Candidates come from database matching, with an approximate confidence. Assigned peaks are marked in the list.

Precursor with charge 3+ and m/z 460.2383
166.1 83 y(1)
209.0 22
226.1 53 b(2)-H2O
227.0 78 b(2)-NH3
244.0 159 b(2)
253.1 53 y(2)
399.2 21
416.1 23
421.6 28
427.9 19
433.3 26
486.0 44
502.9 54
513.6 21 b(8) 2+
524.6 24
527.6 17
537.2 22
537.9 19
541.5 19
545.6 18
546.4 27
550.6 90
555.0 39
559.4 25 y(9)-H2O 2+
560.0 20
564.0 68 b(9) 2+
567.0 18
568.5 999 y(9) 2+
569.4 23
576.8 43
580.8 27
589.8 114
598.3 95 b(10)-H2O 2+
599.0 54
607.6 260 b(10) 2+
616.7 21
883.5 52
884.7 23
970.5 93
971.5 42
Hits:
1) DQPKWKELTSF - 90%
Modifications: none; Theoretical neutral mass: 1377.6929 Da; Precursor error: +0.1 ppm; Explained intensity: 65%; Taxon: Schizosaccharomyces pombe; Neutral mass: 1377.693 Da; Residues the ladder does not order: D1-Q2, P3-L8

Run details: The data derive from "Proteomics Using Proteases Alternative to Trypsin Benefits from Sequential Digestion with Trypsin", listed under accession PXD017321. In terms of species, the sample is from Schizosaccharomyces pombe OY26. Cells lysed in RIPA with protease inhibitors, short in-gel run on 4-12% Bis-Tris gel, reduction/alkylation, in-gel digestion (AspN or GluC, 16 h), C18 StageTip desalting; nanoLC C18 110 min gradient, Orbitrap Elite, top-20 CID in ion trap. Sample details: strain: oy26; material: whole cell lysate; extract: in-gel digest with AspN. Cleavage enzyme: Asp-N. The measurements used LTQ Orbitrap Elite as the mass spectrometer and CID for fragmentation. Fragment m/z values are accurate only to about 0.5.